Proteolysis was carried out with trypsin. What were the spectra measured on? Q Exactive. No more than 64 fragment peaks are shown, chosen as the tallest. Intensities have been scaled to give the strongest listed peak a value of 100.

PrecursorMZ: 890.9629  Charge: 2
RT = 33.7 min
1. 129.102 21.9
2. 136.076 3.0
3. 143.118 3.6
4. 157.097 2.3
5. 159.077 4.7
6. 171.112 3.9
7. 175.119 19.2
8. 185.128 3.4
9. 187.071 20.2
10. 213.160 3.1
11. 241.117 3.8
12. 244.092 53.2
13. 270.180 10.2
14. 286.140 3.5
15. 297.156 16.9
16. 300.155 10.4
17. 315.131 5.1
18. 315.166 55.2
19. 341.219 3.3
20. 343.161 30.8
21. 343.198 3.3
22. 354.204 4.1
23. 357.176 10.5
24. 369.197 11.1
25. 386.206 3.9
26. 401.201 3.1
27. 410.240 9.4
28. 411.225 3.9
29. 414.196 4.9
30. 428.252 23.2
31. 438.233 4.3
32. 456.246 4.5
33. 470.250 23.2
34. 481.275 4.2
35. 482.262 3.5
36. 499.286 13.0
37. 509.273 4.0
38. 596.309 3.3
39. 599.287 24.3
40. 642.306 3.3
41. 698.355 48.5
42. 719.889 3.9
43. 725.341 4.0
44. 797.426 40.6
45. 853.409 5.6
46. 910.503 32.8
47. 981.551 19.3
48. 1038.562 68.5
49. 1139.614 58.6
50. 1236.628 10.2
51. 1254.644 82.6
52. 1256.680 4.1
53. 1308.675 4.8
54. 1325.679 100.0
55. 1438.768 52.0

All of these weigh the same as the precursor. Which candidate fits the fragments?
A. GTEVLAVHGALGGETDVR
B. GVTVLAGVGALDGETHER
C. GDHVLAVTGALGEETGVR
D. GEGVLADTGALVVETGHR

The peptide is GEGVLADTGALVVETGHR (D). b and y ions matched: 2 for A, 2 for B, 1 for C and 19 for D.

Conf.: high, 99%
Ion assignments: 129.102 -> internal GV-CO | 157.097 -> internal GV | 159.077 -> a2 | 175.119 -> y1 | 185.128 -> internal LA | 187.071 -> b2 | 213.160 -> internal VL | 244.092 -> b3 | 270.180 -> internal GVL | 286.140 -> internal EGV | 300.155 -> internal LAD | 315.166 -> a4 | 341.219 -> internal GVLA | 343.161 -> b4 | 343.198 -> internal TGAL | 369.197 -> y3 | 401.201 -> internal LADT | 428.252 -> a5 | 438.233 -> b5-H2O | 456.246 -> b5 | 470.250 -> y4 | 509.273 -> b6-H2O | 599.287 -> y5 | 642.306 -> b7 | 698.355 -> y6 | 719.889 -> y14^2 | 725.341 -> b8-H2O | 797.426 -> y7 | 853.409 -> b10-H2O | 910.503 -> y8 | 981.551 -> y9 | 1038.562 -> y10 | 1139.614 -> y11 | 1236.628 -> y12-H2O | 1254.644 -> y12 | 1308.675 -> y13-NH3 | 1325.679 -> y13 | 1438.768 -> y14